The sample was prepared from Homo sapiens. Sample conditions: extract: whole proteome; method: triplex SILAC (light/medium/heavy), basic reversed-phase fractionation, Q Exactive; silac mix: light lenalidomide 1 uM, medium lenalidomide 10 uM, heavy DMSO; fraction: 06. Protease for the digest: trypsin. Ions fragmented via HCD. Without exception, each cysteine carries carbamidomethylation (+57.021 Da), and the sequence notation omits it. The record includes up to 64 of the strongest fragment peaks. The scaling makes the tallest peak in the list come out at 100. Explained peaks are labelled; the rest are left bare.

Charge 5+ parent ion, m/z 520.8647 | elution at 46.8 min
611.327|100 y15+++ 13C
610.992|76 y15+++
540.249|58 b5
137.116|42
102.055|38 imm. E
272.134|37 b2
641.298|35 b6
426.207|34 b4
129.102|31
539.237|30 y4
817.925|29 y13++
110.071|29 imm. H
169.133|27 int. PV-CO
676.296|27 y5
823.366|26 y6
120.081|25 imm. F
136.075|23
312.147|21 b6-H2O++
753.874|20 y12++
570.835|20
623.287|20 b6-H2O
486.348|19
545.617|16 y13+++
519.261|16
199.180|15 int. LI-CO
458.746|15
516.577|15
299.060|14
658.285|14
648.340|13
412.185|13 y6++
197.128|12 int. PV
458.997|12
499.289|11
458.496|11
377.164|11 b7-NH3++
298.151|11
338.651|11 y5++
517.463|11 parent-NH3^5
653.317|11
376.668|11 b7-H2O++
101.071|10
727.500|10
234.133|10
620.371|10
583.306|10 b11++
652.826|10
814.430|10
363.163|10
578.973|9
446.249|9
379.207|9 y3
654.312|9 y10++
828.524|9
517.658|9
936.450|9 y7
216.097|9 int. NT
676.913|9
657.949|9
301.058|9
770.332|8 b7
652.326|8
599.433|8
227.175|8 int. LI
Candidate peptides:
- RDPGNTEPVKAKEELIFHCGFR (confidence 99%)
PTMs: only the fixed ones; Elemental formula: C114H178N34O34S; Calculated mass: 2599.2965 Da; Error: -3.6 ppm; Intensity explained: 65%; Bonds covered: 14 of 21; Protein: Pre-rRNA-processing protein TSR1 homolog (TSR1, Q2NL82); Position in protein: 600-621; Taxon: Homo sapiens; Neutral mass: 2599.287 Da; Residues the ladder does not order: R1-D2, P3-G4, P8-V9, E13-L15, G20-R22